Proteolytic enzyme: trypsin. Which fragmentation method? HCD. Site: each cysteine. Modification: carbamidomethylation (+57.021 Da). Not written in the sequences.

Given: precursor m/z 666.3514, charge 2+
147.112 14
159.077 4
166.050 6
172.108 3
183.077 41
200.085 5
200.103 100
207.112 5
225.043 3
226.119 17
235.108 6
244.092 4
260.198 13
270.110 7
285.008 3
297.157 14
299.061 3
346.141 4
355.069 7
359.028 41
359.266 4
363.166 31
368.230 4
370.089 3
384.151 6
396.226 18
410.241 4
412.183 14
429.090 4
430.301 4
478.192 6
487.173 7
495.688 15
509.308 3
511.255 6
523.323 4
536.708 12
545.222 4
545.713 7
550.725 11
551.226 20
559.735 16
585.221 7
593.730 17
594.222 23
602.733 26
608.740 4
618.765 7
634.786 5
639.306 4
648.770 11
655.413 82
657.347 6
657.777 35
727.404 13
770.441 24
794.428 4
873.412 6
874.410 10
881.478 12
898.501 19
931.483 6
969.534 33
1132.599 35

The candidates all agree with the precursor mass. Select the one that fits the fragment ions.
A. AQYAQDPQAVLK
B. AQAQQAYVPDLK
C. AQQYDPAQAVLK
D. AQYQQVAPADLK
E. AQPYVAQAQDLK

Answer: A
Match counts for b and y ions: 11 for A, 4 for B, 6 for C, 6 for D and 5 for E.

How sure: secure
Assignments: 147.112 y1 +K; 260.198 y2 +L; 359.266 y3 +V; 430.301 y4 +A; 655.413 y6 +PQ; 770.441 y7 +D; 898.501 y8 +Q; 969.534 y9 +A; 1132.599 y10 +Y; 200.103 b2 +AQ; 363.166 b3 +Y; 881.478 y8-NH3; 183.077 b2-NH3; 346.141 b3-NH3; 172.108 a2; 657.347 prec-H2O(2+); 207.112 internal YA-CO; 226.119 internal PQ; 235.108 internal YA; 244.092 internal QD; 297.157 internal PQA; 396.226 internal PQAV; 412.183 internal AQDP; 478.192 internal YAQD; 509.308 internal PQAVL